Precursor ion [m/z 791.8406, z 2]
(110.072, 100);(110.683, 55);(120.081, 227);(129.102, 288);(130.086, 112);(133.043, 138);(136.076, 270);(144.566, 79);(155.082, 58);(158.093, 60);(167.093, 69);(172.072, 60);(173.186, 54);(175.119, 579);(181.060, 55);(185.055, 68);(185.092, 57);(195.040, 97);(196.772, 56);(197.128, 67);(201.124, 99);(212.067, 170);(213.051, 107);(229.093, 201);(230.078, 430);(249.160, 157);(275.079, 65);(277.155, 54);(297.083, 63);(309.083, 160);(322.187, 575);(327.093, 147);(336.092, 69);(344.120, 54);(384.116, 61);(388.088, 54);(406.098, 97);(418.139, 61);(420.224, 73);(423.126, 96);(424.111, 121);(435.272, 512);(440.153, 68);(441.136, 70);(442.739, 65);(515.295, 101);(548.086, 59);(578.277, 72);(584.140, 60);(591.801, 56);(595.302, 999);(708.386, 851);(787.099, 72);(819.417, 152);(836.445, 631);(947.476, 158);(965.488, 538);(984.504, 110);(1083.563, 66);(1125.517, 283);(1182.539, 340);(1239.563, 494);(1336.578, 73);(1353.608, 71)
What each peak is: 175.119 y1 | 322.187 y2 | 435.272 y3 | 595.302 y4 | 708.386 y5 | 836.445 y6 | 965.488 y7 | 1125.517 y8 | 1182.539 y9 | 1239.563 y10 | 1353.608 y11 | 230.078 b2 | 344.120 b3 | 158.093 y1-NH3 | 578.277 y4-NH3 | 819.417 y6-NH3 | 947.476 y7-H2O | 1336.578 y11-NH3 | 212.067 b2-H2O | 213.051 b2-NH3 | 327.093 b3-NH3 | 384.116 b4-NH3 | 440.153 b5-H2O | 441.136 b5-NH3 | 172.072 int NG | 229.093 int NN | 275.079 int GGC(cam) | 418.139 int C(cam)EQ | 120.081 imm F | 133.043 imm C(cam)
Sequence: DNNGGC(cam)EQLC(cam)LFR
Confidence: high
Also possible: none
Modifications: carbamidomethylation on C6 and carbamidomethylation on C10
Monoisotopic mass: 1581.6664 Da
Precursor mass error: +0.1 ppm
Explained intensity: 73%
Source protein: Low density lipoprotein receptor-related protein 1Ab (LOC127376798, A0A8C4EJQ8)
Residues: 2160-2172
Taxon: Dicentrarchus labrax

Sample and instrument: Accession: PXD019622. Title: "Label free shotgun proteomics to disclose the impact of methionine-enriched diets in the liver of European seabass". The biological material was derived from Dicentrarchus labrax. Sample details: material: liver; time: 85 days of feeding. For digestion, trypsin was used. Which instrument? Q Exactive.